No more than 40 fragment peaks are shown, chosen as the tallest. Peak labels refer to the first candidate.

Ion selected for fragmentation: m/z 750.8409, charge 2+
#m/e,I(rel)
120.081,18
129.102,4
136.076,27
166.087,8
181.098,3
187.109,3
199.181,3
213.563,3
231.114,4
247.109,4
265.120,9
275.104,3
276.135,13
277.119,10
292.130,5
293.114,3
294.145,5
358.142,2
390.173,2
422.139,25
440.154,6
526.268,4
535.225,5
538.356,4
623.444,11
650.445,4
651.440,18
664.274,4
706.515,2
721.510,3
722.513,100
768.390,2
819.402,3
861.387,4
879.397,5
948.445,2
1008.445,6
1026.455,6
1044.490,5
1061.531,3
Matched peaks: 120.08 [imm F], 136.08 [imm Y], 166.09 [y1], 265.12 [a2], 275.10 [b2-H2O], 276.14 [y2-H2O], 277.12 [y2-NH3], 292.13 [int. YQ], 293.11 [b2], 294.15 [y2], 390.17 [int. M[+15.9949]LE], 422.14 [b3-H2O], 440.15 [b3], 526.27 [int. KSFY], 535.23 [b4-H2O], 664.27 [b5-H2O], 819.40 [y6], 879.40 [b7-H2O], 948.45 [y7], 1026.46 [b8-H2O], 1061.53 [y8]
Proposed peptides:
1) EYM[+15.9949]LEKSFYQF	99%
Modifications: oxidation on M3; Chemical formula: C71H97N13O21S; Calculated mass: 1499.6643 Da; Intensity explained: 47%; Bond coverage: 6 of 10; Precursor neutral mass: 1499.667 Da

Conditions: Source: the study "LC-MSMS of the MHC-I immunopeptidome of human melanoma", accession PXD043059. Organism: Homo sapiens. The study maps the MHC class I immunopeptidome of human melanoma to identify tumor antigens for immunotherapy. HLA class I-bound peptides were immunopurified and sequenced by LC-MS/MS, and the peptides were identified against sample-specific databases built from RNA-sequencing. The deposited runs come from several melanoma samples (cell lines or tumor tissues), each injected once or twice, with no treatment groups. The sample: extract: MHC class I immunoprecipitated peptides. Take into account that no protease digestion was applied to these peptides. Run on orbitrap.